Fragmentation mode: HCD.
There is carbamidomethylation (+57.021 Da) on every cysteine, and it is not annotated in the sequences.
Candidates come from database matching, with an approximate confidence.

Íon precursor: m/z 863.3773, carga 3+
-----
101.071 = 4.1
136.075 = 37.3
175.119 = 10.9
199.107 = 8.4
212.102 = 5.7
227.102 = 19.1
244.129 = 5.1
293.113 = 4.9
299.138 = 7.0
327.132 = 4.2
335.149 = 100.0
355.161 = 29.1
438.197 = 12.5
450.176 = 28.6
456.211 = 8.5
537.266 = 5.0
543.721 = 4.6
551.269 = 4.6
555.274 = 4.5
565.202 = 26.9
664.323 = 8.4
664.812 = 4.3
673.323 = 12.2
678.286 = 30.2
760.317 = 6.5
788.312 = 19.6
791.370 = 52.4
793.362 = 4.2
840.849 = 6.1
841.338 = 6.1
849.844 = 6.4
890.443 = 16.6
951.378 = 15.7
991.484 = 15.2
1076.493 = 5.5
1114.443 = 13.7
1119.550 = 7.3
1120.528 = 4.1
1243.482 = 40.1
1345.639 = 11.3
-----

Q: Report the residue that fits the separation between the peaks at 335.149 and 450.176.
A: The match is asparagine (N) with deamidation: gap 115.027, residue mass 115.027.

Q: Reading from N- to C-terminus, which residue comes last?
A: Arginine, R.

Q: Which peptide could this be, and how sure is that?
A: GCYHNGVYYEPEQTVLIDN(+0.98)CR
Probability: 99%

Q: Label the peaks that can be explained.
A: 101.071: imm Q | 136.075: imm Y | 175.119: y1+ | 199.107: int(EP-CO) | 227.102: int(EP) | 293.113: int(YE) | 299.138: int(YY-CO) | 327.132: int(YY) | 335.149: y2+ | 355.161: int(PEQ) | 450.176: y3+ | 456.211: int(PEQT) | 551.269: y9-H2O++ | 555.274: int(PEQTV) | 565.202: y4+ | 664.323: y11-H2O++ | 664.812: y11-NH3++ | 673.323: y11++ | 678.286: y5+ | 760.317: a7+ | 788.312: b7+ | 791.370: y6+ | 841.338: b14-NH3++ | 849.844: b14++ | 890.443: y7+ | 951.378: b8+ | 991.484: y8+ | 1114.443: b9+ | 1119.550: y9+ | 1243.482: b10+ | 1345.639: y11+

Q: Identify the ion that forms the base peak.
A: The annotation at m/z 335.149 is y2+, which stands for the last 2 residues (CR), charge 1+.